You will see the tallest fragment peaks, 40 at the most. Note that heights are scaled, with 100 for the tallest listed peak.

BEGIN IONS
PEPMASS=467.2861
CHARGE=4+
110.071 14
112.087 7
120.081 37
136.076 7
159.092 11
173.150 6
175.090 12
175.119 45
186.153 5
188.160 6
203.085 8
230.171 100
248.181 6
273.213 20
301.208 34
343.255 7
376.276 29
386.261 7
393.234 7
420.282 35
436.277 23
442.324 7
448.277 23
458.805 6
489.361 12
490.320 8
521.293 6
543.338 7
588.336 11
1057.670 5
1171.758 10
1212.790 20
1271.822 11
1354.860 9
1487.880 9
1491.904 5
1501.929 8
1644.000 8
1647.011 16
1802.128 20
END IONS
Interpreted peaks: {"112.087": "Imm-R-17", "120.081": "Imm-F", "175.119": "y1", "230.171": "tag ion", "273.213": "a1", "301.208": "b1", "420.282": "a2", "448.277": "b2", "588.336": "b4-64", "1271.822": "y7", "1354.860": "y8-64", "1501.929": "y9-64"}
Potential peptides:
  [+229.1629]-AFM[+15.9949]GPLK[+229.1629]K[+229.1629]DR, probability 90%
PTMs: a TMT 6/10/11-plex tag on the N-terminus, oxidation on M3, a TMT 6/10/11-plex tag on K7 and a TMT 6/10/11-plex tag on K8 | Theoretical neutral mass: 1865.1166 Da | Precursor error: -0.7 ppm | Explained intensity: 54% | Cleavages seen: 4 of 9 | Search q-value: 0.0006 | Species: Homo sapiens | Measured neutral mass: 1865.115 Da

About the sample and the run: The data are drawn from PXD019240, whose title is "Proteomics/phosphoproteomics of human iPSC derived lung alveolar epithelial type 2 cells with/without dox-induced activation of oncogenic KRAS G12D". Taxon: Homo sapiens. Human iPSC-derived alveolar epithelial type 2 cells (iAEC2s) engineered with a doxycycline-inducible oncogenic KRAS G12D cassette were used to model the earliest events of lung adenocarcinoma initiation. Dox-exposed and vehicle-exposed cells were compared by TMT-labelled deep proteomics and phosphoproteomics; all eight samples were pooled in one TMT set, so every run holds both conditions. Sample details: strain: iPSC line with NKX2-1 GFP and SFTPC tdTomato reporters; material: iPSC-derived alveolar epithelial type 2 cells; genotype: doxycycline-inducible KRAS G12D in AAVS1; extract: whole proteome; tmt mix: doxycycline vs vehicle. Enzyme: trypsin. What were the spectra measured on? Q Exactive HF-X. Fragments with a clear isotope pattern were recalculated as singly charged ions.